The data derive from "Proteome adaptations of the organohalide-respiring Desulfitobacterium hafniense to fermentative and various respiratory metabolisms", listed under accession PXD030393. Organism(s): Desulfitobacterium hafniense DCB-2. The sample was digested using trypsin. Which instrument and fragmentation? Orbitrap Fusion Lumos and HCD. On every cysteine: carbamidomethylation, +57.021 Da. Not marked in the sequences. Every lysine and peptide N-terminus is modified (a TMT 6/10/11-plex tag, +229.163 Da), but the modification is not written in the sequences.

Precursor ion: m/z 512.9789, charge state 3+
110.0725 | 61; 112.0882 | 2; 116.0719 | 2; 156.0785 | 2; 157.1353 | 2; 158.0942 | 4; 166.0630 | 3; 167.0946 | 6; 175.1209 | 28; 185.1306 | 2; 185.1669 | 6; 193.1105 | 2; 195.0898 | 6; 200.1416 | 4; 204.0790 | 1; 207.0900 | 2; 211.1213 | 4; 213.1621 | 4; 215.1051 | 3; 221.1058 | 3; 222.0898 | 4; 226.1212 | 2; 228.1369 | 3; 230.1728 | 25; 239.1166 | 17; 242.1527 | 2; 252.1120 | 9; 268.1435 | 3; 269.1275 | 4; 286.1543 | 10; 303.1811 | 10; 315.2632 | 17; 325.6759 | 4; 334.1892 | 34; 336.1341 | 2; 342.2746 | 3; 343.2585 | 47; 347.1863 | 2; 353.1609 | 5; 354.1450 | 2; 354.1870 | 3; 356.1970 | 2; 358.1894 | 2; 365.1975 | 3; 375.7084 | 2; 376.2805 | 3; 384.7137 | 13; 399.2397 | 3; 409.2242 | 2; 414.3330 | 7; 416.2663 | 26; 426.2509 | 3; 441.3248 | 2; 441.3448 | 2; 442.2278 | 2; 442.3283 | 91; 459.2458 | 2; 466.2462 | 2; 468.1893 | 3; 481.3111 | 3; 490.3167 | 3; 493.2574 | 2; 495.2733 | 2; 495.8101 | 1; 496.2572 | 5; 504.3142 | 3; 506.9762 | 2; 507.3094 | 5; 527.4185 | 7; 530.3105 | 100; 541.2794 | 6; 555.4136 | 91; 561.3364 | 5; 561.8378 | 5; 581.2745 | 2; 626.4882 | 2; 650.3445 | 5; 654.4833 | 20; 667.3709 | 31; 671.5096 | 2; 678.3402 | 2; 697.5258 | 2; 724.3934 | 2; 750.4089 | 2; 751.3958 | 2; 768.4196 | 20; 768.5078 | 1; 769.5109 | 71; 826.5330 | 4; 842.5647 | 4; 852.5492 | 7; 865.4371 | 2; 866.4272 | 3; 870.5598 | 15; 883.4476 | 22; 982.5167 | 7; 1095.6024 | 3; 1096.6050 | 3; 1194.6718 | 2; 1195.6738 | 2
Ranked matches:
#1 IVLVDTHNLQR (confident, 99%)
Error: +10.5 ppm | Cleavages seen: 10 of 10 | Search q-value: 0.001 | Organism: Desulfitobacterium hafniense
Peak annotations: 175.1209 y_1, 303.1811 y_2, 416.2663 y_3, 530.3105 y_4, 667.3709 y_5, 334.1892 y_5^2+, 768.4196 y_6, 384.7137 y_6^2+, 883.4476 y_7, 442.2278 y_7^2+, 982.5167 y_8, 1095.6024 y_9, 1194.6718 y_10, 343.2585 b_1, 442.3283 b_2, 555.4136 b_3, 654.4833 b_4, 769.5109 b_5, 870.5598 b_6, 504.3142 b_7^2+, 561.3364 b_8^2+, 158.0942 y_1-NH3, 286.1543 y_2-NH3, 399.2397 y_3-NH3, 650.3445 y_5-NH3, 325.6759 y_5-NH3^2+, 750.4089 y_6-H2O, 751.3958 y_6-NH3, 375.7084 y_6-H2O^2+, 865.4371 y_7-H2O, 866.4272 y_7-NH3, 852.5492 b_6-H2O, 315.2632 a_1, 414.3330 a_2, 527.4185 a_3, 626.4882 a_4, 842.5647 a_6, 506.9762 prec-H2O^3+, 185.1669 internal VL-CO, 200.1416 internal NL-CO, 211.1213 internal TH-CO, 213.1621 internal VL, 215.1051 internal VD, 221.1058 internal TH-H2O, 228.1369 internal NL, 239.1166 internal TH, 242.1527 internal LQ, 252.1120 internal HN, 336.1341 internal DTH-H2O, 353.1609 internal THN, 354.1450 internal DTH, 356.1970 internal NLQ, 365.1975 internal HNL, 466.2462 internal THNL, 468.1893 internal DTHN, 493.2574 internal HNLQ, 110.0725 imm(H), 112.0882 imm(R-NH3), 230.1728 tag ion, 561.8378 b_8^2+ iso1, 1096.6050 y_9 iso1, 1195.6738 y_10 iso1